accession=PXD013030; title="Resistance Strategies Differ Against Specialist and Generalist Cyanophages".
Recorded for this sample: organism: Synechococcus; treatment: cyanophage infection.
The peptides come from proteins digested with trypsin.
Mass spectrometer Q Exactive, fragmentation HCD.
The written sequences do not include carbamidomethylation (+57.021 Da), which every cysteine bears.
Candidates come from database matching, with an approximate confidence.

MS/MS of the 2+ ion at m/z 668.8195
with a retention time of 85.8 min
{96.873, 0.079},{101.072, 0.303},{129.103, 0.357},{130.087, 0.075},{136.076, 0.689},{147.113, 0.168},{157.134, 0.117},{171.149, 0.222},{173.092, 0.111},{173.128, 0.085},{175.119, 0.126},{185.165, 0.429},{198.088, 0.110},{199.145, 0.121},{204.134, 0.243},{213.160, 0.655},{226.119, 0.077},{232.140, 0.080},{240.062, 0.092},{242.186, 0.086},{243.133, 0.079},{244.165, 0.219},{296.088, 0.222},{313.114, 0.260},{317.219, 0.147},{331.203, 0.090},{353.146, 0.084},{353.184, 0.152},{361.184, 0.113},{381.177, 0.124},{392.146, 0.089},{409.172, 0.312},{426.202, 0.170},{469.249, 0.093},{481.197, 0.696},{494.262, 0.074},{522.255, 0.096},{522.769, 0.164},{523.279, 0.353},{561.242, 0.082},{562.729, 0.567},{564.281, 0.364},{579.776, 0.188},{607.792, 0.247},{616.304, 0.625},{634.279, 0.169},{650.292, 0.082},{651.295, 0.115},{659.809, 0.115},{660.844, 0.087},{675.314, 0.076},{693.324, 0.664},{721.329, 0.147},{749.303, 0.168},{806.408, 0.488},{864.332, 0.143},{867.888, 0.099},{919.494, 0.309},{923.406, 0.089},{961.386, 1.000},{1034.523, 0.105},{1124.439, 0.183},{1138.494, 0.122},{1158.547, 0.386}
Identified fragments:
y1 +R: 175.119
y5: 650.292
y6 +A: 721.329
y7 +W(ox): 923.406
y9 +NT: 1138.494
b2 +VV: 199.145
b5 +NTW(ox): 616.304
y9-NH3^2: 561.242
a2: 171.149
precursor-H2O^2: 659.809
Rank 1: VVNTW(ox)ADM(ox)VNR
Estimated probability: 40%
Neutral mass: 1335.624 Da